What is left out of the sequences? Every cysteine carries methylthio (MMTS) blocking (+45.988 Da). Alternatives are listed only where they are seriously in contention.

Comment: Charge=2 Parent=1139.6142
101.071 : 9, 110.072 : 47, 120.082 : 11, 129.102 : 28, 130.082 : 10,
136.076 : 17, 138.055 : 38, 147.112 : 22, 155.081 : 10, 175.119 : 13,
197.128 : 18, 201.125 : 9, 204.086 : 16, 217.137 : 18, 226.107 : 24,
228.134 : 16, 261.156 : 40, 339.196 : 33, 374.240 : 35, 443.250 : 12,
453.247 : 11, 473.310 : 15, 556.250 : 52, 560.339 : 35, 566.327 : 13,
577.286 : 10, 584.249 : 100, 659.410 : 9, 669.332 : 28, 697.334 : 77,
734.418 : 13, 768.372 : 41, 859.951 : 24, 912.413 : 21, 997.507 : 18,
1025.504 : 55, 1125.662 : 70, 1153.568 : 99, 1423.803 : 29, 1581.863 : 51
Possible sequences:
- MISDHIASGIQPLQNLSVLNK [0.99]
Elemental formula: C99H168N28O31S | Calculated mass: 2277.2151 Da | Error: -0.6 ppm | Bonds covered: 10 of 20 | From protein: Maleylacetoacetate isomerase (GSTZ1, A0A1D5PN41) | Residues: 101-121 | Species: Gallus gallus | Measured neutral mass: 2277.214 Da | Order not fixed by the main ion series: M1-H5, S8-I10, P12-L16
Fragment assignments: 101.071 = imm. Q; 110.072 = imm. H; 129.102 = y1-H2O; 147.112 = y1; 201.125 = internal-IS; 217.137 = a2; 228.134 = internal-NL; 261.156 = y2; 374.240 = y3; 453.247 = internal-PLQN; 473.310 = y4; 560.339 = y5; 566.327 = internal-PLQNL; 577.286 = b11^2+; 584.249 = b5; 697.334 = b6; 768.372 = b7; 859.951 = b16^2+; 997.507 = a10; 1025.504 = b10; 1125.662 = y10; 1153.568 = b11

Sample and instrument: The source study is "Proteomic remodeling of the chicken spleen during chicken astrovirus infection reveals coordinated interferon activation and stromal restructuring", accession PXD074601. The sample was taken from Gallus gallus. Conditions of this sample: strain: specific-pathogen-free White Leghorn; material: spleen; time: 4 days post-infection. Protein digestion was performed with trypsin. Mass spectrometer: Q Exactive.